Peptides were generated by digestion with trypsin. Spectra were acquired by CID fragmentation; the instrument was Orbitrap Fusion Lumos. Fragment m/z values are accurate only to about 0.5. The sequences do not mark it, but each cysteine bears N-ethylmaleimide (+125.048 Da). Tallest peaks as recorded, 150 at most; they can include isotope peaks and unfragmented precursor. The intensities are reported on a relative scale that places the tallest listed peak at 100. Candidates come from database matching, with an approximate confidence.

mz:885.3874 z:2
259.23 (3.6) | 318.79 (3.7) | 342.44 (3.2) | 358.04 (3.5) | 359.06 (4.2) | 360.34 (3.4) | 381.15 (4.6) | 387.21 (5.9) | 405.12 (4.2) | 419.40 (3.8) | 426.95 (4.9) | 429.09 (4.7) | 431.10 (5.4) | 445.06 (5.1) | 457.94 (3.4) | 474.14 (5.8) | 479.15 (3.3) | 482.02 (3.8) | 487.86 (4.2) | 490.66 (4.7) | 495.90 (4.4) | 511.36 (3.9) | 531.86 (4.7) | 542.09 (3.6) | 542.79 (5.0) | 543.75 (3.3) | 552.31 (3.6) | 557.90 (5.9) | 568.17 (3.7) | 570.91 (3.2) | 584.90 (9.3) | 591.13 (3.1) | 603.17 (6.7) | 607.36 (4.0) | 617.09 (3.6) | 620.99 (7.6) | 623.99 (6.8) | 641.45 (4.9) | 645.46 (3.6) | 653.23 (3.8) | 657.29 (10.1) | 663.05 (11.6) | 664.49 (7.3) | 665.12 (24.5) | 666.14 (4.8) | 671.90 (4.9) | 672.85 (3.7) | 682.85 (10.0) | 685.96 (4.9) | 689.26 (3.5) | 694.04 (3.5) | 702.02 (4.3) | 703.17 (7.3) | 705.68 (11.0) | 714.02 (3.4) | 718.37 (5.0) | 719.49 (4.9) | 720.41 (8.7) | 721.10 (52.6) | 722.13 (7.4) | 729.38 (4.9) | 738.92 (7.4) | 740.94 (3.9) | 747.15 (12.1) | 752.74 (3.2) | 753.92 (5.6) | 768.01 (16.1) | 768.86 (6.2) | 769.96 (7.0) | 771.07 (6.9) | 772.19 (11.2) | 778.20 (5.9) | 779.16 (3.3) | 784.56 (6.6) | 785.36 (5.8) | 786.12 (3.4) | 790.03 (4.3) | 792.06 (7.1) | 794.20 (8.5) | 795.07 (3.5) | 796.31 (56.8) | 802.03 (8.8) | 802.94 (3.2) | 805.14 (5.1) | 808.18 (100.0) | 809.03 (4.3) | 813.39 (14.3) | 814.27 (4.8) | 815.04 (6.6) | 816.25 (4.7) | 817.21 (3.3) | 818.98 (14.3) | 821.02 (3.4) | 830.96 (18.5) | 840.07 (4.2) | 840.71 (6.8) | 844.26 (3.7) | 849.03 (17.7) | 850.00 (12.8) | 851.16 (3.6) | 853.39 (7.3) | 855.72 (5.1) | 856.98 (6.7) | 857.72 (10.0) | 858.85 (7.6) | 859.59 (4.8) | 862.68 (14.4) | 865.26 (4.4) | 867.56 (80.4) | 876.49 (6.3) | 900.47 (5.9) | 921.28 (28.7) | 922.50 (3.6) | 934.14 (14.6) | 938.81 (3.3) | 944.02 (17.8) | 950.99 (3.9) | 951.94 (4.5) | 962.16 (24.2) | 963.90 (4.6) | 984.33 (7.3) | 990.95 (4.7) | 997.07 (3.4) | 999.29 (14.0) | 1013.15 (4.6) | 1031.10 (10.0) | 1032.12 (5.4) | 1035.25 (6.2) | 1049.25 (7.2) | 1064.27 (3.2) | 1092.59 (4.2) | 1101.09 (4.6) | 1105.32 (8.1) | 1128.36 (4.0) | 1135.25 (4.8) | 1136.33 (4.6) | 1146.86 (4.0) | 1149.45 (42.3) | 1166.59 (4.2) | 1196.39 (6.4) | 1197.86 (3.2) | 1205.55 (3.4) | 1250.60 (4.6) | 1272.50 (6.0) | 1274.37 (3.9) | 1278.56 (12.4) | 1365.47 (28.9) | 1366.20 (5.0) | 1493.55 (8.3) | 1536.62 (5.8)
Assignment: EFGASECISPQDFSK (0.99)
Modified residues: only the fixed ones
Monoisotopic mass: 1768.7614 Da
Backbone bonds with an ion: 10 of 14
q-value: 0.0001
From protein: Alcohol dehydrogenase class-3 (Adh5, P28474)
Location: 234-248
Taxon: Mus musculus
Order taken from the database: E1-F2, G3-A4, F13-K15
Marked peaks: 808.18 y7, 721.10 y6, 1149.45 y9, 1365.47 y11, 921.28 y8, 962.16 b8, 830.96 b7-H2O, 944.02 b8-H2O, 849.03 b7, 934.14 a8, 1278.56 y10, 747.15 y13++, 1031.10 b9-H2O, 1493.55 y13, 620.99 b6, 722.13 y6 13C, 1049.25 b9, 623.99 y5, 1032.12 b9-H2O 13C, 381.15 y3, 809.03 y7 13C, 1128.36 b10-H2O, 1274.37 b11